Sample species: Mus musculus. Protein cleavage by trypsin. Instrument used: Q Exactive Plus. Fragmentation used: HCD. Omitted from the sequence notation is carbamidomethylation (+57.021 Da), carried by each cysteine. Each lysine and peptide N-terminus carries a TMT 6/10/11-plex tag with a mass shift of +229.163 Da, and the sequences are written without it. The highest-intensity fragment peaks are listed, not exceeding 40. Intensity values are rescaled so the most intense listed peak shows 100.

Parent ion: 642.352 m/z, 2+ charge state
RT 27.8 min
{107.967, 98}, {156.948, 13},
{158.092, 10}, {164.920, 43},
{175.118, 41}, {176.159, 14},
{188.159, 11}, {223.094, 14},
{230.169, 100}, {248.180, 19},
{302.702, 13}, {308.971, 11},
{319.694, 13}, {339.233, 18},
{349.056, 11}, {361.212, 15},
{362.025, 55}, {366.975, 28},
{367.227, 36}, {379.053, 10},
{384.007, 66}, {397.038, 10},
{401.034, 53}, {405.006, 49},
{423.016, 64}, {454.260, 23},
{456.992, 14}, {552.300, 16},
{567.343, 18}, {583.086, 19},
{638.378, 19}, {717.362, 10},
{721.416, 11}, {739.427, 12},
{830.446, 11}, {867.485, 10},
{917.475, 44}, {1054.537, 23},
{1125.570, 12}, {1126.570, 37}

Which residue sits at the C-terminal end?
Arginine (R)

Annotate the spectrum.
175.118 = y1 +R, 717.362 = y6, 830.446 = y7 +L, 917.475 = y8 +S, 367.227 = b1 +H, 454.260 = b2 +S, 567.343 = b3 +L, 638.378 = b4 +A, 319.694 = b4^2, 739.427 = b5 +T, 867.485 = b6 +Q, 158.092 = y1-17, 721.416 = b5-18, 361.212 = b5-18^2, 339.233 = a1, 230.169 = cleaved tag

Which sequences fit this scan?
HSLATQNQR, probability 0.99

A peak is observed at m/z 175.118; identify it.
The peak at m/z 175.118 is y1: the last residue (R), charge 1+.